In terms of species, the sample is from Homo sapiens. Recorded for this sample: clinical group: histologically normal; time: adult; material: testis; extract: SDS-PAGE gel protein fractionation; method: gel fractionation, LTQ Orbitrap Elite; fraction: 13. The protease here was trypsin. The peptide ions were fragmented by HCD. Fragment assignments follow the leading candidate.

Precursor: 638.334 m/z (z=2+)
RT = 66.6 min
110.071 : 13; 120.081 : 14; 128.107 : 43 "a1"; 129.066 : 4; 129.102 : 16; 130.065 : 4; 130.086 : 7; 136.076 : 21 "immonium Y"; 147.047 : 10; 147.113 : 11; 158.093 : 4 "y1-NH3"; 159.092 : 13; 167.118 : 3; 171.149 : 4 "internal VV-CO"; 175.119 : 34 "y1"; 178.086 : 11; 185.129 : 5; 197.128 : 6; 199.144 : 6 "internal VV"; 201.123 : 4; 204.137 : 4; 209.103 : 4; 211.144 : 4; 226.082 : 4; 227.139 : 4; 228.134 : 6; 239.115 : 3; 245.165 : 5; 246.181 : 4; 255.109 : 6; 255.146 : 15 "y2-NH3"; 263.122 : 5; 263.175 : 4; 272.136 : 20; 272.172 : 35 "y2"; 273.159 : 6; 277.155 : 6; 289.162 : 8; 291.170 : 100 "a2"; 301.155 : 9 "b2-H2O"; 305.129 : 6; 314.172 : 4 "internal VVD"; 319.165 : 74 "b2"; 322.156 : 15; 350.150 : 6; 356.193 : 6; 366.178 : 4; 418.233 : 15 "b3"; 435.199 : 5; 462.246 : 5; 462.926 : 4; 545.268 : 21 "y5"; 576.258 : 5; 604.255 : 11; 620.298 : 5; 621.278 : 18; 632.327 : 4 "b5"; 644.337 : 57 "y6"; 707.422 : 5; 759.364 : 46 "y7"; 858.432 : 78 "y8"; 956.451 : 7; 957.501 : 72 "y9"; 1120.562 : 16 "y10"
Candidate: (+42.01)-IYVVDVGSEPR
How sure: 99%
Molecular formula: C57H90N14O19; From protein: Methanethiol oxidase (SELENBP1, Q13228); Position in protein: 104-114; Organism: Homo sapiens; Observed mass: 1274.653 Da; Order not fixed by the main ion series: G7-E9